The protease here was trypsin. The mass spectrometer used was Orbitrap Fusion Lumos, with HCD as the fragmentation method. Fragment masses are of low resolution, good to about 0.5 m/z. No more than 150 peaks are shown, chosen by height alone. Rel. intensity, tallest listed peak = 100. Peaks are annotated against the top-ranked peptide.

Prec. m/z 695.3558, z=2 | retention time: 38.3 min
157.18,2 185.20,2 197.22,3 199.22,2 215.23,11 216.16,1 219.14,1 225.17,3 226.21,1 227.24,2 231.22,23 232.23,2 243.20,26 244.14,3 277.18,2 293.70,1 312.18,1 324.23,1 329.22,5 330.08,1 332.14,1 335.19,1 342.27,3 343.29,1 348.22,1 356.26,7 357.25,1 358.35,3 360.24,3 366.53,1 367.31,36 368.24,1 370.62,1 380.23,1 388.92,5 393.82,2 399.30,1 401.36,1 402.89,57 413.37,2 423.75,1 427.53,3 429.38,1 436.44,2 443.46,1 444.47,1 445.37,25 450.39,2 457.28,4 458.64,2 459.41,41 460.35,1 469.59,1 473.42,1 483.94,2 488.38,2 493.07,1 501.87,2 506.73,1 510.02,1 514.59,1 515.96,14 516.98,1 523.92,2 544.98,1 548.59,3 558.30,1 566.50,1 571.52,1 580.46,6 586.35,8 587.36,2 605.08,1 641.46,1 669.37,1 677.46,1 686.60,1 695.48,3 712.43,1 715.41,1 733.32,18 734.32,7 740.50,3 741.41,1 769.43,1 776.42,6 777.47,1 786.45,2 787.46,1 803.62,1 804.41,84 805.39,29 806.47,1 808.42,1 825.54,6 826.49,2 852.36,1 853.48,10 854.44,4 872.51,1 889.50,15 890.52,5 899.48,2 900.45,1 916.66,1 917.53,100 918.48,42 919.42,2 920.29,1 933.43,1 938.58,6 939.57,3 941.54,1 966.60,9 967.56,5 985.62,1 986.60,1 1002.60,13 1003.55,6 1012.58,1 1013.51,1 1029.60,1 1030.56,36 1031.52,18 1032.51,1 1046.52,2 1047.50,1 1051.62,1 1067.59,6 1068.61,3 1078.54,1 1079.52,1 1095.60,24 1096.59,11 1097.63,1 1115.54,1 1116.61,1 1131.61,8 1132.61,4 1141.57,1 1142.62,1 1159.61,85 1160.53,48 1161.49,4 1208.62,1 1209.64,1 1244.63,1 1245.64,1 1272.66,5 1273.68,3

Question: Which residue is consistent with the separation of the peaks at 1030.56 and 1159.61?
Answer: A difference of 129.05 is observed; it matches glutamate (E), residue mass 129.04.

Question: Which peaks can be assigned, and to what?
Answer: 231.22 (y2); 360.24 (y3); 329.22 (b3); 457.28 (b5); 733.32 (b7); 367.31 (b7++); 402.89 (b8++); 917.53 (b9); 459.41 (b9++); 1030.56 (b10); 515.96 (b10++); 1159.61 (b11); 1272.66 (b12); 342.27 (y3-H2O); 197.22 (b2-NH3); 776.42 (a8); 889.50 (a9); 1002.60 (a10); 1131.61 (a11); 804.41 (b8 or y7); 734.32 (b7 isotope); 918.48 (b9 isotope); 1031.52 (b10 isotope); 1160.53 (b11 isotope); 1273.68 (b12 isotope)

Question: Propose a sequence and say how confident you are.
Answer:
#1 RGDGAEM[Oxidation]AIIELV, probability 85%
#2 RGDGAM[Oxidation]EAIIELV, probability 10%
The order of two neighbouring residues is in doubt.

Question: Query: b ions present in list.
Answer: b3, b5, b7, b8, b9, b10, b11 and b12.

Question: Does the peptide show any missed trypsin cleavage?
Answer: The chain stayed uncut after R1, which makes 1.

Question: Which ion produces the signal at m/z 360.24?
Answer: That peak, m/z 360.24, is y3: the last 3 residues (ELV), charge 1+.

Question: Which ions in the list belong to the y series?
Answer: y2 and y3.